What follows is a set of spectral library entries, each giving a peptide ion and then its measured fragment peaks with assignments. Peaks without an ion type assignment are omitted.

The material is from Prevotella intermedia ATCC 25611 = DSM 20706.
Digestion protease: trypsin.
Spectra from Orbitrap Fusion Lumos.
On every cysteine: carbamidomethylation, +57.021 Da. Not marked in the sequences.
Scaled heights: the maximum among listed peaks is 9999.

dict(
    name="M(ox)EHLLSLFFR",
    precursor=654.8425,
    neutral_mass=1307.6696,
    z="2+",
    msms=[(110.071, 3476, "imm(H)"), (120.080, 1449, "imm(F)"), (175.119, 1849, "y1"), (223.155, 1022, "internal HL-CO"), (251.151, 1001, "internal HL"), (350.147, 1954, "b3-CH4SO"), (414.145, 3733, "b3"), (469.256, 1199, "y3"), (499.235, 1693, "a4"), (516.804, 4314, "y8++"), (527.227, 1257, "b4"), (582.340, 984, "y4"), (622.842, 2697, "precursor-CH4SO++"), (669.372, 6069, "y5"), (782.457, 9999, "y6"), (895.541, 6850, "y7"), (1032.603, 2066, "y8"), (1161.642, 1194, "y9")]
)
Conf.: 0.99

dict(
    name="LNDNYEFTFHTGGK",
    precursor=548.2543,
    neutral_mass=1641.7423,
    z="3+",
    msms=[(110.071, 2800, "imm(H)"), (120.080, 6323, "imm(F)"), (129.102, 4941, "y1-H2O"), (130.086, 1350, "y1-NH3"), (136.076, 9052, "imm(Y)"), (147.113, 2854, "y1"), (200.139, 1048, "a2"), (202.082, 1165, "internal ND-CO"), (204.134, 1510, "y2"), (211.108, 2639, "b2-NH3"), (221.128, 1207, "internal FT-CO"), (228.134, 3064, "b2"), (230.077, 7011, "internal ND"), (249.123, 1230, "internal FT"), (250.119, 1606, "internal NY-CO"), (261.156, 2485, "y3"), (265.118, 1592, "internal YE-CO"), (278.114, 1147, "internal NY"), (293.113, 2047, "internal YE"), (344.121, 1625, "internal NDN"), (362.203, 4772, "y4"), (374.193, 982, "y7++"), (386.183, 1216, "internal TFH"), (393.141, 1048, "internal DNY"), (447.727, 2193, "y8++"), (481.250, 1138, "y5-H2O"), (499.263, 4985, "y5"), (503.244, 1936, "y9-H2O++"), (646.331, 5942, "y6"), (699.807, 914, "y12-NH3++"), (747.379, 7792, "y7"), (756.824, 1629, "y13-NH3++"), (765.336, 1599, "y13++"), (876.437, 2176, "y8-H2O"), (894.448, 9999, "y8"), (1005.480, 1992, "y9-H2O"), (1023.491, 5380, "y9"), (1186.552, 2041, "y10"), (1300.589, 869, "y11")]
)
Conf.: 0.99

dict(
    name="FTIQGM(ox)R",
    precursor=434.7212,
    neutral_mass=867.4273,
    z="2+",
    msms=[(74.060, 189, "imm(T)"), (86.096, 3879, "imm(L/I)"), (101.071, 305, "imm(Q)"), (120.080, 9999, "imm(F)"), (158.092, 236, "y1-NH3"), (175.119, 1084, "y1"), (221.128, 3745, "a2"), (231.113, 1444, "b2-H2O"), (242.150, 278, "internal IQ"), (249.123, 1794, "b2"), (310.663, 310, "y5++"), (315.178, 1822, "y3-CH4SO"), (344.197, 439, "b3-H2O"), (362.150, 232, "y3-NH3"), (379.176, 2174, "y3"), (426.210, 660, "precursor-NH3++"), (443.236, 4785, "y4-CH4SO"), (489.224, 190, "y4-H2O"), (490.207, 539, "y4-NH3"), (507.235, 3112, "y4"), (556.321, 5405, "y5-CH4SO"), (620.319, 2391, "y5"), (657.368, 2866, "y6-CH4SO"), (721.367, 1199, "y6")]
)
Conf.: 0.99

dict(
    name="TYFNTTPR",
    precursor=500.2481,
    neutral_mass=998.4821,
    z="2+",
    msms=[(120.080, 3257, "imm(F)"), (136.075, 1767, "imm(Y)"), (158.092, 193, "y1-NH3"), (175.119, 899, "y1"), (237.123, 9999, "a2"), (255.145, 870, "y2-NH3"), (262.118, 296, "internal FN"), (265.118, 1731, "b2"), (272.172, 768, "y2"), (373.219, 467, "y3"), (474.267, 1126, "y4"), (570.298, 296, "y5-H2O"), (571.285, 404, "y5-NH3"), (588.310, 2910, "y5"), (717.368, 285, "y6-H2O"), (718.352, 540, "y6-NH3"), (735.378, 7201, "y6"), (898.440, 305, "y7")]
)
Conf.: 0.99